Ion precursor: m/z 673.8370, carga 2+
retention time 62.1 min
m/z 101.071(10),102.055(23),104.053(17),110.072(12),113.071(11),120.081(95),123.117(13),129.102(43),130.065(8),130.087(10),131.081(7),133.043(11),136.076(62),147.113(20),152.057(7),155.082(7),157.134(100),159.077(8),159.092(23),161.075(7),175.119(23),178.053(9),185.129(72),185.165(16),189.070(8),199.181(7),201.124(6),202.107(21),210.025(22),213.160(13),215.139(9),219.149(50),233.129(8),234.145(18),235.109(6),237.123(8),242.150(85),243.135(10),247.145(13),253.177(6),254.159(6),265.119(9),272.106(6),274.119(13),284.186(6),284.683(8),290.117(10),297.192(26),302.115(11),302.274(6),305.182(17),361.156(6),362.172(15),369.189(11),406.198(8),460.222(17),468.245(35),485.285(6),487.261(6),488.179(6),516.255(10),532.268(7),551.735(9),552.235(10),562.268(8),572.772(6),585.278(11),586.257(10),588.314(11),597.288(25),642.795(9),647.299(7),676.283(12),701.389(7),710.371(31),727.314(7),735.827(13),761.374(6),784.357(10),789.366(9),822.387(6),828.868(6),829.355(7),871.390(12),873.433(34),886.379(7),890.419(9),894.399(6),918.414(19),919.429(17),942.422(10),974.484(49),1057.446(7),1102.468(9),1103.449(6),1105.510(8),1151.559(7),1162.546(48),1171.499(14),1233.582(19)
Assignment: LAGMTYLEYASK
Posterior probability: 0.99
Calculated monoisotopic mass: 1345.6588 Da
Precursor mass error: +0.5 ppm
Taxon: Ectocarpus siliculosus
Observed mass: 1345.659 Da
Order not fixed by the main ion series: none
Labelled peaks: 102.055: E immonium, 104.053: M immonium, 129.102: y1-18, 130.087: y1-17, 136.076: Y immonium, 147.113: y1, 157.134: a2, 185.129: b2, 234.145: y2, 242.150: b3, 272.106: internal-GMT-18, 290.117: internal-GMT, 305.182: y3, 361.156: internal-AGMT, 406.198: internal-YLE, 468.245: y4, 572.772: y10-18^2, 597.288: y5, 710.371: y6, 873.433: y7, 974.484: y8, 1162.546: y10, 1233.582: y11

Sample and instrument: Sample: Ectocarpus siliculosus. Sample details: strain: Ec32; material: histones from isolated nuclei; extract: acid-extracted histones, SDS-PAGE gel band, protease digest. Enzyme used for proteolysis: trypsin. Measured on Q Exactive HF-X (HCD).